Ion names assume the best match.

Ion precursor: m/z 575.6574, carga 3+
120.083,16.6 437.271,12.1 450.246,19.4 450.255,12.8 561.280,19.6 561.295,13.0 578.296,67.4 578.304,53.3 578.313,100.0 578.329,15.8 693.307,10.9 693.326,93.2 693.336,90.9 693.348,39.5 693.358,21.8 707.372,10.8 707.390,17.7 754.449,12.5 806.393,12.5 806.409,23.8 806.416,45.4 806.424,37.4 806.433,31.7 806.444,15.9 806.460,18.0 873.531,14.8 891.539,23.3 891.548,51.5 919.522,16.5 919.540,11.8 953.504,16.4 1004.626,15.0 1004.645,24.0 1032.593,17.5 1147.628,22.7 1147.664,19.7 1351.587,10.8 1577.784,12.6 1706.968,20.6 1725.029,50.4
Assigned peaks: {"y3": 450.246, "y4": 578.304, "y5": 693.336, "y6": 806.416, "y13++": 806.433, "b8": 919.540, "y4-NH3": 561.280, "a8": 891.539, "immonium F": 120.083}
First choice: LVRKTSSFLDQRFQ (high, 90%)
Calculated monoisotopic mass: 1723.9370 Da
Share of listed intensity explained: 27%
Cleavages seen: 5 of 13
Protein match: Endothelin-converting enzyme 1 (ECE1, P42892)
Species: Homo sapiens

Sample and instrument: The sample material stems from Homo sapiens. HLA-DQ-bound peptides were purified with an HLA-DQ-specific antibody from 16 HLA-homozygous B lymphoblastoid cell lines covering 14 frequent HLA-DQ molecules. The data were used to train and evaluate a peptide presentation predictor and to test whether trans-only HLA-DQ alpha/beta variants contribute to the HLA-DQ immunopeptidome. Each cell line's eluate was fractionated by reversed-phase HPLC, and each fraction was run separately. Experimental condition: run type: fraction series; material: HLA-homozygous B lymphoblastoid cells; medium: RPMI with 15% fetal bovine serum and sodium pyruvate; extract: HLA-DQ-bound peptides (SPVL3 antibody affinity eluate); fraction: RP-HPLC fraction 20. The peptides were not produced by a protease digestion step. Instrument used: TripleTOF 5600.